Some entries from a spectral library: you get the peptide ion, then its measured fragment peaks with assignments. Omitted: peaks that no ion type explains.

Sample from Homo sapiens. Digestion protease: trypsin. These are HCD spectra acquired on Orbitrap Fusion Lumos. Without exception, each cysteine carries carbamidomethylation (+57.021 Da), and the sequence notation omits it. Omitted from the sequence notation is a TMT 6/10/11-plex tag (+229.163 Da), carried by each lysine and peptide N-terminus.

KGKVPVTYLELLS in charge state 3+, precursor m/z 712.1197
(136.075) 26 Imm-Y
(201.122) 4 y2-H2O+
(219.133) 5 y2+
(230.169) 23 intact tag
(550.891) 14 b4++
(648.951) 14 b6++
(699.475) 18 b7++
(699.977) 20 b7++ M+1
(781.009) 33 b8++
(781.509) 35 b8++ M+1
(837.549) 19 b9++
(838.052) 29 b9++ M+1
(902.072) 59 b10++
(902.573) 100 b10++ M+1
(958.617) 6 b11++
(959.116) 12 b11++ M+1
Reliability: 99%

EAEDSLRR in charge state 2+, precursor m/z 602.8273
(112.087) 4 Imm-R-NH3
(157.108) 5 y1-H2O+
(158.092) 5 y1-NH3+
(175.119) 100 y1+
(230.170) 17 intact tag
(331.219) 8 y2+
(357.225) 5 internal-SLR
(359.214) 16 b1+
(423.725) 5 y7++
(430.251) 7 b2+
(514.311) 6 y4-NH3+
(515.772) 28 b7++
(531.335) 16 y4+
(559.298) 16 b3+
(593.823) 88 p-H2O++
(594.315) 86 p-NH3++
(629.337) 3 y5-NH3+
(646.363) 5 y5+
(674.320) 55 b4+
(743.341) 4 b5-H2O+
(761.350) 19 b5+
(828.426) 5 y7-H2O+
(829.416) 3 y7-NH3+
(846.439) 10 y7+
(856.415) 6 b6-H2O+
(874.428) 14 b6+
(1002.535) 10 a7+
(1012.514) 8 b7-H2O+
(1013.503) 6 b7-NH3+
(1030.529) 52 b7+
Reliability: 99%